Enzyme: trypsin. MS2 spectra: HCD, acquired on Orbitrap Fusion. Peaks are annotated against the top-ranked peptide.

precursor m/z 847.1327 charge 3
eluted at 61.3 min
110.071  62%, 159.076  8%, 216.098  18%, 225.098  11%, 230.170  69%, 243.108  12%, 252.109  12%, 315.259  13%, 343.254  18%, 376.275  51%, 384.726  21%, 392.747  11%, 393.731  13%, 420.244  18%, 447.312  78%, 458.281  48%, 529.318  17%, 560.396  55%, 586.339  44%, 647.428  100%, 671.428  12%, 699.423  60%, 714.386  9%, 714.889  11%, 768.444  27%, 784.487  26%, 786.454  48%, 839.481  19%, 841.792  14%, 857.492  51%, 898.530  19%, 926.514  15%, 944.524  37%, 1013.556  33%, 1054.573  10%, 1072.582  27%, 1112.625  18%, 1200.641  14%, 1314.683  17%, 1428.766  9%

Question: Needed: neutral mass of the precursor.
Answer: By the relation M = (m/z − 1.00728) × 3, M is 2538.376 Da.

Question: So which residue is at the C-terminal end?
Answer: Lysine [K].

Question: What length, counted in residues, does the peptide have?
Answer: Length: 20 residues.

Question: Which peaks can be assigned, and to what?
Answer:
y1	376.275
y2	447.312
y3	560.396
y4	647.428
y5	784.487
y5^2+	392.747
y6	898.530
y7	1013.556
y8	1112.625
b1	343.254
b2	458.281
b3	529.318
b4	586.339
b5	699.423
b6	786.454
b7	857.492
b8	944.524
b9	1072.582
b10	1200.641
b11	1314.683
b6-18	768.444
b7-18	839.481
b8-18	926.514
b9-18	1054.573
a1	315.259
a5	671.428
internal SA	159.076
internal SQ	216.098
internal HS	225.098
internal QN	243.108
internal NH	252.109
imm(H)	110.071
whole tag	230.170

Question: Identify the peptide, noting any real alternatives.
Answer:
1) [+229.1629]-IDAGLSASQQNLVDNHSIAK[+229.1629] (confidence 99%)

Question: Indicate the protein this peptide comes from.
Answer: Spectrin alpha chain (alpha-Spec, P13395), residues 1027 to 1046.

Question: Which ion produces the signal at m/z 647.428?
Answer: At m/z 647.428 the ion is y4, which denotes the last 4 residues (SIAK), charge 1+.

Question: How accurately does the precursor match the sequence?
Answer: The calculated value is m/z 847.1342, and the resulting error is -1.8 ppm.